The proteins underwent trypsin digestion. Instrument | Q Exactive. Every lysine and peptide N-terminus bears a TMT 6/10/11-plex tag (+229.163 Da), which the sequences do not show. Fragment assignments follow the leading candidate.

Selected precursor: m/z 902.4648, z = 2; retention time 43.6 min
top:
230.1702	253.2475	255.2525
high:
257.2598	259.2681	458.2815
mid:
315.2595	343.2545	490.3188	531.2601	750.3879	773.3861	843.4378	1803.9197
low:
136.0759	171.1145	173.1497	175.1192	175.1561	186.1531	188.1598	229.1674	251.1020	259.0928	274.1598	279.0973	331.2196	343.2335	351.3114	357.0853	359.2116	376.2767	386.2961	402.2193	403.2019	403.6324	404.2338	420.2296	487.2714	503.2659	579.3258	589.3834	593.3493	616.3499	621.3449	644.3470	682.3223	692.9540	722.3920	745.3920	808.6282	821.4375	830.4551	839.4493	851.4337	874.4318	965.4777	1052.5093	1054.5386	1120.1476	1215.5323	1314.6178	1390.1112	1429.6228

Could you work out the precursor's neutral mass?
With 1.00728 as the proton mass, (m/z − 1.00728) × 2 = 1802.915 Da.

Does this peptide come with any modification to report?
Yes, report dioxidation on M8.

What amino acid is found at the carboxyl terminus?
The residue is lysine (K).

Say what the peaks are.
- y1, 376.2767
- y2, 490.3188
- y3, 589.3834
- y5, 839.4493
- y5++, 420.2296
- y7, 1054.5386
- b1, 343.2545
- b2, 458.2815
- b3, 621.3449
- b4, 750.3879
- b5, 851.4337
- b6, 965.4777
- b7, 1052.5093
- b8, 1215.5323
- b9, 1314.6178
- y5-H2O, 821.4375
- a1, 315.2595
- a3, 593.3493
- a4, 722.3920
- parent, 1803.9197
- immonium Y, 136.0759
- intact tag, 230.1702

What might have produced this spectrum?
IDYETNSM[Dioxidation]VNK, 90%